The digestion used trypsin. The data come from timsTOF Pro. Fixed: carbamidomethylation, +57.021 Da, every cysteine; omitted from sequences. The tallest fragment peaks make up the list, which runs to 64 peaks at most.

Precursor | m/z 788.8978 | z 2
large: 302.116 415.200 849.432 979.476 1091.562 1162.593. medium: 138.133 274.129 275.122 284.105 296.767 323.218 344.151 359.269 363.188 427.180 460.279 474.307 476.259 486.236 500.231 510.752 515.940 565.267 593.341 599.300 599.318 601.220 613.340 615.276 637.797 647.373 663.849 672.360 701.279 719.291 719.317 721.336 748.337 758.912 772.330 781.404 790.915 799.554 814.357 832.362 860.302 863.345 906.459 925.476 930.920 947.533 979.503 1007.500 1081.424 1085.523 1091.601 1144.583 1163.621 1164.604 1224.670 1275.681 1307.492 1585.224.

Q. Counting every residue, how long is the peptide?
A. It contains 14 residues.

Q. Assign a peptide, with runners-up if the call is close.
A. DWIAIESDSSNVLK, 99%

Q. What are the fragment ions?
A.
284.105: b2-H2O+
302.116: b2+
359.269: y3+
415.200: b3+
486.236: b4+
599.318: b5+
647.373: y6+
849.432: y8+
1091.562: y10+
1144.583: y11-H2O+
1162.593: y11+
1275.681: y12+

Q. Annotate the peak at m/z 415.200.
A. At m/z 415.200 the ion is b3+, which denotes the first 3 residues (DWI), charge 1+.

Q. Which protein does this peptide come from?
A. Carnosine dipeptidase 1 (cndp1, A0A8C9ZUT4, Sander lucioperca), residues 41 to 54.

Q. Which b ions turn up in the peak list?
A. b2, b3, b4 and b5.